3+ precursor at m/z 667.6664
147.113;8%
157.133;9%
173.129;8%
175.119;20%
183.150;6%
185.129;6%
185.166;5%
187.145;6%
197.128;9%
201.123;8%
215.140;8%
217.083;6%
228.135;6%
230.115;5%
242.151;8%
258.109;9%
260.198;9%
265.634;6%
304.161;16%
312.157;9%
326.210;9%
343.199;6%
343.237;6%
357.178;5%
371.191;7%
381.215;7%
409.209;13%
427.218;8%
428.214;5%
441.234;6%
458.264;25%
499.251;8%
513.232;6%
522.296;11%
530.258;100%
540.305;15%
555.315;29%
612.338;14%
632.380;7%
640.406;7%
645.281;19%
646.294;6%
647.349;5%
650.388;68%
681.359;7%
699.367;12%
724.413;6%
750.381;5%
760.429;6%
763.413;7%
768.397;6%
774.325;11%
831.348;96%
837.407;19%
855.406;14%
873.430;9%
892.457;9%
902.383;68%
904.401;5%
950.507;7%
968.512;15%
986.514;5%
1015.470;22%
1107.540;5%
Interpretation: AAVQELSSSILAGEDPEER
Reliability: confident
PTMs: none
Elemental formula: C83H137N23O34
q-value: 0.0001
Protein: Presenilin-1 (PSEN1, P49768)
Protein's organism: Homo sapiens
Marked peaks:
mz,ion
157.13,int LA-CO
173.13,int LS-CO
175.12,y1+
185.13,int LA
201.12,int LS
228.14,int VQ
230.12,int QE-CO
242.15,b3+
258.11,int QE
265.63,y4++
304.16,y2+
357.18,int VQE
371.19,int QEL
428.21,int AVQE
499.25,b5+
513.23,y4-NH3+
530.26,y4+
612.34,b6+
645.28,y5+
681.36,b7-H2O+
699.37,b7+
774.33,y6+
831.35,y7+
873.43,b9+
902.38,y8+
968.51,b10-H2O+
986.51,b10+
1015.47,y9+

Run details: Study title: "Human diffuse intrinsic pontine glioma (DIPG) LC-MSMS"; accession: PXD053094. The material is from Homo sapiens. The sample: material: anti-Flag immunoprecipitate from whole-cell lysate; extract: Flag affinity pull-down, SDS-PAGE gel bands. Digestion: trypsin. Instrument used: Q Exactive HF. Fragmentation used: HCD.